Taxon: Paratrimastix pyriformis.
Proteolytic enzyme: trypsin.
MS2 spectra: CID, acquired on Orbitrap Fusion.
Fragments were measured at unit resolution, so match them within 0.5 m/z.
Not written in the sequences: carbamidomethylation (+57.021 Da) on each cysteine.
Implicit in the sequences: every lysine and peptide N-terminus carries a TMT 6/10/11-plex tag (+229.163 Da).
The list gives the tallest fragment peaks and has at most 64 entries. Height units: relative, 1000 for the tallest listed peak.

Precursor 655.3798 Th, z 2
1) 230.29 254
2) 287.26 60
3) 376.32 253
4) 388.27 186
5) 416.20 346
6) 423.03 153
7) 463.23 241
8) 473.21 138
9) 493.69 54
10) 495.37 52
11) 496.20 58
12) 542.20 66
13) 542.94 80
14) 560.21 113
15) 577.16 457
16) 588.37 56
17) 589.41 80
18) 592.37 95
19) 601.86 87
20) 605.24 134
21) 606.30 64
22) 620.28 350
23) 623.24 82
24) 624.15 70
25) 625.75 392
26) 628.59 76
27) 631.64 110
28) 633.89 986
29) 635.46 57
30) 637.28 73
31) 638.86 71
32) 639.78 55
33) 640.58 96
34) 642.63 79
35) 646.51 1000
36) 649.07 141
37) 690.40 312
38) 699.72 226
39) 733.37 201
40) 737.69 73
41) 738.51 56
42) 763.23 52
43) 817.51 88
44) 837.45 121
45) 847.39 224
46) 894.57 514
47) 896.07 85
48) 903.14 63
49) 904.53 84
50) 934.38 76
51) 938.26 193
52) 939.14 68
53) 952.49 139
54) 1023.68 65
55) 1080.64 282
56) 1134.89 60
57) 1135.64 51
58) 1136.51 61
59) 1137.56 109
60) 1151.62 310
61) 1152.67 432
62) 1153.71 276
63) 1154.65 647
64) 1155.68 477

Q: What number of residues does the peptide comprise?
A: 8 residues in total.

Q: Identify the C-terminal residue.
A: Lysine, written K.

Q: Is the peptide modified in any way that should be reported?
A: No, there is none to report.

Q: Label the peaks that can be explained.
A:
* 376.32 = y1 +K
* 463.23 = y2 +S
* 577.16 = y3 +N
* 690.40 = y4 +L
* 837.45 = y5 +F
* 894.57 = y6 +G
* 1023.68 = y7 +E
* 287.26 = b1 +G
* 416.20 = b2 +E
* 473.21 = b3 +G
* 620.28 = b4 +F
* 733.37 = b5 +L
* 847.39 = b6 +N
* 934.38 = b7 +S
* 560.21 = y3-NH3
* 388.27 = a2
* 646.51 = parent-H2O++

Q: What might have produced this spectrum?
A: GEGFLNSK
Reliability: 0.99

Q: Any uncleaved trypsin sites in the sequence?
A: None were missed.

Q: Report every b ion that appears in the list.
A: b1, b2, b3, b4, b5, b6 and b7.